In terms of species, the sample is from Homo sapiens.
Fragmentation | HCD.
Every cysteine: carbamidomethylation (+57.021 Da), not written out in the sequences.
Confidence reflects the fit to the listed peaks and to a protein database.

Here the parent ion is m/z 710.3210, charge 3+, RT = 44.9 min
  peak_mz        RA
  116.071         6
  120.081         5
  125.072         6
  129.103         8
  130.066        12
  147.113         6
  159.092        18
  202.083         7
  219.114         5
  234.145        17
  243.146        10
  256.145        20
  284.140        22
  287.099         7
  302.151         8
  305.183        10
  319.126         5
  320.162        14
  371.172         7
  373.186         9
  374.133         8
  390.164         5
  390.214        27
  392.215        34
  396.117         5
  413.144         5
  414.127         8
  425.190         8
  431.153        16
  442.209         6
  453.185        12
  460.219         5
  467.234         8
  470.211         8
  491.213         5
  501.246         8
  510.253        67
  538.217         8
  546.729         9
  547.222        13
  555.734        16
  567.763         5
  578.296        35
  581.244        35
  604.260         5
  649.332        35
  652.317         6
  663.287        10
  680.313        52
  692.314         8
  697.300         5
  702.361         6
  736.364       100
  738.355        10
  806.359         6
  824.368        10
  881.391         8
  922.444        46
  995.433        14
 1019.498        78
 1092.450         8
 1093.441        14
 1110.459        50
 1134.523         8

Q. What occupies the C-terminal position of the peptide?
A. Lysine [K].

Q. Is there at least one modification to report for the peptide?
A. None to report.

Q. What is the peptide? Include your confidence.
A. SNNHQVGSGNDPWSAWSASK, probability 0.99

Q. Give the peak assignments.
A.
129.103 y1-H2O
147.113 y1
159.092 W immonium
202.083 b2
234.145 y2
256.145 int. PW-CO
284.140 int. PW
287.099 int. GND
305.183 y3
371.172 int. PWS
374.133 int. SGND
392.215 y4
425.190 a4
442.209 int. PWSA
453.185 b4
501.246 y9-H2O++
510.253 y9++
546.729 b11-H2O++
547.222 b11-NH3++
555.734 b11++
567.763 y10++
578.296 y5
581.244 b5
604.260 b12++
649.332 y6
652.317 a6
663.287 b6-NH3
680.313 b6
697.300 b13++
736.364 y7
806.359 b8-H2O
824.368 b8
881.391 b9
922.444 y8
995.433 b10
1019.498 y9
1092.450 b11-H2O
1093.441 b11-NH3
1110.459 b11
1134.523 y10

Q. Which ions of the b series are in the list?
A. b2, b4, b5, b6, b8, b9, b10, b11, b12 and b13.

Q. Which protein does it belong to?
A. Sorting nexin-9 (SNX9, Q9Y5X1), residues 96 to 115.